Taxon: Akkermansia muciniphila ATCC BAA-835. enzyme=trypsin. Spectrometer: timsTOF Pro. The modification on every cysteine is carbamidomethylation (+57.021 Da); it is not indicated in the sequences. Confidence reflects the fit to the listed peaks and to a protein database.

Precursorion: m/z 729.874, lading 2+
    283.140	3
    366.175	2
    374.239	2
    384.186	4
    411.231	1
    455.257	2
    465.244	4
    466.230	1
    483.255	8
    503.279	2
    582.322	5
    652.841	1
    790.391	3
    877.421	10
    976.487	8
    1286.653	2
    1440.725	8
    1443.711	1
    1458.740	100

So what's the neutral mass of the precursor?
1457.733 Da, obtained as 2 × (m/z − 1.00728).

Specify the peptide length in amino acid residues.
A total of 15 residues.

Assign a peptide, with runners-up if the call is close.
PGQTVVSGTEEGVAK
Estimated probability: 99%

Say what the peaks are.
b3 (283.140), b4-H2O (366.175), y4 (374.239), b4 (384.186), a5 (455.257), b5-H2O (465.244), b5-NH3 (466.230), b5 (483.255), y5 (503.279), b6 (582.322), y13^2 (652.841), y8 (790.391), y9 (877.421), y10 (976.487), y13-H2O (1286.653), prec (1458.740)